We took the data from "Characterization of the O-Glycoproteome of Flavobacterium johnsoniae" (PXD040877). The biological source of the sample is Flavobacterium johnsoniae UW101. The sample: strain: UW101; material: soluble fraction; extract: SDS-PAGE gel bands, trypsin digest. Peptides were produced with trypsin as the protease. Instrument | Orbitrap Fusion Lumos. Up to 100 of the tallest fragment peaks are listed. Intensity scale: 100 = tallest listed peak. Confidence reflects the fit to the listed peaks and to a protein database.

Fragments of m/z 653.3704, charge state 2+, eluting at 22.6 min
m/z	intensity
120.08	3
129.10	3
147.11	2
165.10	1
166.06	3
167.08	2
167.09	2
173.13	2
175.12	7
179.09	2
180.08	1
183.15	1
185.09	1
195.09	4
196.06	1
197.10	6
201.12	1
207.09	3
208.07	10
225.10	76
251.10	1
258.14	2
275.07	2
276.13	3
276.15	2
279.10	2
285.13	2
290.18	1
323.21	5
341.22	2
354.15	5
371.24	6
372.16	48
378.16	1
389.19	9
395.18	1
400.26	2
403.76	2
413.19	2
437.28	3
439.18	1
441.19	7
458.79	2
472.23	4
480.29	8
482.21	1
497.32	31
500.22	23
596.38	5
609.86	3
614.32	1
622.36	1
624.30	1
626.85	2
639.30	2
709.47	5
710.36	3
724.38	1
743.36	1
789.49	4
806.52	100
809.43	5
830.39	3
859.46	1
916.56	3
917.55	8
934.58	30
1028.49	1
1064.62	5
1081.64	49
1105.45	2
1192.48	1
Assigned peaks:
| m/z | ion |
|---|---|
| 175.12 | y1 +R |
| 400.26 | y3 +PK |
| 497.32 | y4 +P |
| 596.38 | y5 +V |
| 709.47 | y6 +I |
| 806.52 | y7 +P |
| 403.76 | y7^2 |
| 934.58 | y8 +Q |
| 1081.64 | y9 +F |
| 609.86 | y10^2 +H |
| 225.10 | b2 +SH |
| 372.16 | b3 +F |
| 500.22 | b4 +Q |
| 710.36 | b6 +PI |
| 809.43 | b7 +V |
| 480.29 | y4-17 |
| 290.18 | y5-17^2 |
| 789.49 | y7-17 |
| 917.55 | y8-17 |
| 1064.62 | y9-17 |
| 207.09 | b2-18 |
| 354.15 | b3-18 |
| 482.21 | b4-18 |
| 197.10 | a2 |
| 472.23 | a4 |
| 276.13 | internal FQ |
| 285.13 | internal HF |
| 323.21 | internal PPK |
| 413.19 | internal HFQ |
| 120.08 | imm. F |
Putative peptide: SHFQPIVPPKR
Confidence in the match: secure, 99%
Calculated mass: 1304.7353 Da
Explained intensity: 82%
Cleavages seen: 9 of 10
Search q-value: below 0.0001
From protein: Uncharacterized protein (Fjoh_1028, A5FL55)
Precursor neutral mass: 1304.726 Da
Residues whose order the peaks leave open: P9-K10